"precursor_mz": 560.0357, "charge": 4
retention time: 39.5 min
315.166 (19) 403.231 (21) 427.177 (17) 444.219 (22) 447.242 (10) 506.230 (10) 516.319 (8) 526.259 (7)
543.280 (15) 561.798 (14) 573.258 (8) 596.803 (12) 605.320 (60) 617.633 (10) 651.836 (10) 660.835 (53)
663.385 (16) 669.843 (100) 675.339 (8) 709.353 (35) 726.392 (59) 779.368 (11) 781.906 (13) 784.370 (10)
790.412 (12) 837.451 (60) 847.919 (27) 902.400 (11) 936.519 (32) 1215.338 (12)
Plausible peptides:
#1 TNVEVDQIESWVKDFKDGK (prob. 99%)
PTMs: none | Chemical formula: C99H153N25O34 | Error: +5.6 ppm
Peak annotations:
709.353,y6
837.451,y7
936.519,y8
561.798,y9^2
605.320,y10^2
669.843,y11^2
726.392,y12^2
790.412,y13^2
847.919,y14^2
315.166,b3
543.280,b5
596.803,y10-NH3^2
660.835,y11-H2O^2
781.906,y13-NH3^2
427.177,b4-NH3
526.259,b5-NH3
506.230,int. DFKD

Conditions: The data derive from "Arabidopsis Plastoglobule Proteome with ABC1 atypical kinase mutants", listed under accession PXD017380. Organism: Arabidopsis thaliana. Sample details: strain: Col-0; time: 2.5 weeks growth; medium: soil, 16 hour photoperiod. The proteins were cleaved with trypsin. The experiment used Q Exactive as its mass spectrometer.